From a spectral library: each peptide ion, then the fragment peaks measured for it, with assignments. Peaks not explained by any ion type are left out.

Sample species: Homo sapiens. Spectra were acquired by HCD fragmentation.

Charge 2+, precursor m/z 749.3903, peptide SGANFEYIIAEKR
117.07 9 a2
120.08 17 immonium F
136.08 8 immonium Y
145.06 27 b2
175.12 36 y1
186.09 14 int AN
198.09 5 b3-H2O
216.10 32 b3
234.12 14 int NF-CO
243.11 9 int GAN
262.12 11 int NF
277.12 10 int FE
277.15 5 int YI
286.19 6 y2-NH3
293.11 6 int EY
302.15 6 a4
303.21 47 y2
312.13 5 b4-H2O
313.11 14 b4-NH3
330.14 28 b4
333.15 4 int ANF
391.16 11 int NFE
415.23 5 y3-NH3
432.26 15 y3
440.18 8 int FEY
449.21 8 a5
460.18 15 b5-NH3
477.21 16 b5
486.27 6 y4-NH3
503.29 41 y4
554.22 5 int NFEY
589.22 13 b6-NH3
599.35 5 y5-NH3
616.38 71 y5
712.43 4 y6-NH3
729.46 74 y6
752.29 5 b7-NH3
769.31 4 b7
875.50 6 y7-NH3
892.52 100 y7
1003.56 11 y8-H2O
1004.55 5 y8-NH3
1021.57 92 y8
1168.63 54 y9
1265.65 5 y10-NH3
1282.68 15 y10
Probability correct: 0.99

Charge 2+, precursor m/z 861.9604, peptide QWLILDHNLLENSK
129.10 72 y1-H2O
130.09 23 y1-NH3
147.11 33 y1
159.09 14 immonium W
199.18 20 int LI-CO
227.18 19 int LI
234.14 52 y2
287.15 63 a2
297.13 31 b2-H2O
298.12 14 b2-NH3
315.14 64 b2
348.19 35 y3
410.22 28 b3-H2O
411.20 54 b3-NH3
428.23 67 b3
459.22 15 y4-H2O
477.23 29 y4
501.76 15 b8-H2O++
523.30 16 b4-H2O
524.29 21 b4-NH3
590.31 28 y5
648.35 16 y11++
703.40 20 y6
704.89 14 y12++
751.41 15 b6-H2O
817.44 31 y7
852.96 45 p-H2O++
853.45 90 p-NH3++
954.50 72 y8
1003.51 18 b8-NH3
1052.51 14 y9-NH3
1069.53 63 y9
1116.58 25 b9-NH3
1164.60 13 y10-H2O
1165.59 16 y10-NH3
1182.61 100 y10
1229.68 18 b10-NH3
1295.70 48 y11
1358.72 20 b11-NH3
1408.78 56 y12
Probability correct: 0.99